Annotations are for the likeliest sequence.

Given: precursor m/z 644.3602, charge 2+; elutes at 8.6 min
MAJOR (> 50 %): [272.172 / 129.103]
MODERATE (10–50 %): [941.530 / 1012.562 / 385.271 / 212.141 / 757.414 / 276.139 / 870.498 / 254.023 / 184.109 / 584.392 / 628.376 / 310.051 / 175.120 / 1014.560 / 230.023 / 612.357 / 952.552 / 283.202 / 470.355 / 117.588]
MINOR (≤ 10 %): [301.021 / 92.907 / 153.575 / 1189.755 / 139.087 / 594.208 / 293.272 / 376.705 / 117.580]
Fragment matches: 175.120 y1, 272.172 y2, 276.139 b2, 612.357 precursor-CH4SO++, 628.376 y5, 757.414 y6, 870.498 y7, 941.530 y8, 1012.562 y9
Top hit: M[+15.9949]KAALEKVEPR - high
Chemical formula: C55H98N16O17S; Intensity explained: 47%; Cleavages seen: 7 of 10; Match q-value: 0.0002; Stretches of unproven order: M1-K2, K7-E9

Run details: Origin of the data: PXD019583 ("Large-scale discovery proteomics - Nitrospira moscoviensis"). Source organism: Nitrospira moscoviensis. Experimental condition: strain: M-1; genome: NZ_CP011801.1; material: cells; medium: NOB mineral salts medium with nitrite; setting: membrane bioreactor, steady state; extract: membrane protein fraction (DDM solubilised). Proteolysis: trypsin. These spectra were measured on Q Exactive.